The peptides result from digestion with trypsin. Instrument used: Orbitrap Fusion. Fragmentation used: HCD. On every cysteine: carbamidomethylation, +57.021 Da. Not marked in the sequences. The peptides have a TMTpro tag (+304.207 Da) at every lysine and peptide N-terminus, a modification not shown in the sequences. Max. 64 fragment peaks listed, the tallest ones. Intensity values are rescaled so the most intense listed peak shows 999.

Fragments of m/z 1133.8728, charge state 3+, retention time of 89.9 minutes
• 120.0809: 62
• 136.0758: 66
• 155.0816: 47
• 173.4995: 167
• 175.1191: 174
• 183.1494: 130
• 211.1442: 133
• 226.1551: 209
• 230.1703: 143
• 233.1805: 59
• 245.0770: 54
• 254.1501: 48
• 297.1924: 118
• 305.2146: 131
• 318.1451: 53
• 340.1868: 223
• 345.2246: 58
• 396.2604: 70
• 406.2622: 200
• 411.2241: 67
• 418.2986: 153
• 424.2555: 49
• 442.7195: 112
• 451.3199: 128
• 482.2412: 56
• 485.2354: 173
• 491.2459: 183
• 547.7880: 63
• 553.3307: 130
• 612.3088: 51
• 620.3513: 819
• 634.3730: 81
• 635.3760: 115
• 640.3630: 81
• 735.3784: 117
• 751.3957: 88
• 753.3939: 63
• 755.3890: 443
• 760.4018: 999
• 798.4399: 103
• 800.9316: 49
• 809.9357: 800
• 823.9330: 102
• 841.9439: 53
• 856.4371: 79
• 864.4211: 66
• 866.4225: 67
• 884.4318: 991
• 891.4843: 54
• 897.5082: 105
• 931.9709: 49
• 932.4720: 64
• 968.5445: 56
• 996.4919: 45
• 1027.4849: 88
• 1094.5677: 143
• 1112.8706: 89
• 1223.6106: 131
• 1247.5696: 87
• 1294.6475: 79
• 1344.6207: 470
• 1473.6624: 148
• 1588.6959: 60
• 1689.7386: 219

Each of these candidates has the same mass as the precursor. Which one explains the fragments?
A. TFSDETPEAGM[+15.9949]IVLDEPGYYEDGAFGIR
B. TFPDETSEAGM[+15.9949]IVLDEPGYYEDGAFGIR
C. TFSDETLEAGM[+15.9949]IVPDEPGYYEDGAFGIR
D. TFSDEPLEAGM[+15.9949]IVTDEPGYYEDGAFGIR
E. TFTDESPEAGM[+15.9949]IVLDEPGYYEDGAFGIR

D, which is TFSDEPLEAGM[+15.9949]IVTDEPGYYEDGAFGIR. b and y ions that find a matching peak: 15 for A, 12 for B, 15 for C, 19 for D and 12 for E.

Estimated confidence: high
Labelled peaks: 175.1191 = y1, 345.2246 = y3, 620.3513 = y6, 735.3784 = y7, 864.4211 = y8, 1027.4849 = y9, 1247.5696 = y11, 1344.6207 = y12, 1473.6624 = y13, 1588.6959 = y14, 1689.7386 = y15, 406.2622 = b1, 553.3307 = b2, 640.3630 = b3, 755.3890 = b4, 884.4318 = b5, 1094.5677 = b7, 1223.6106 = b8, 1294.6475 = b9, 866.4225 = b5-H2O, 856.4371 = a5, 155.0816 = int. PG, 183.1494 = int. PL-CO, 211.1442 = int. PL, 245.0770 = int. DE, 318.1451 = int. PGY, 340.1868 = int. EPL, 411.2241 = int. PLEA, 120.0809 = imm F, 136.0758 = imm Y, 305.2146 = tag ion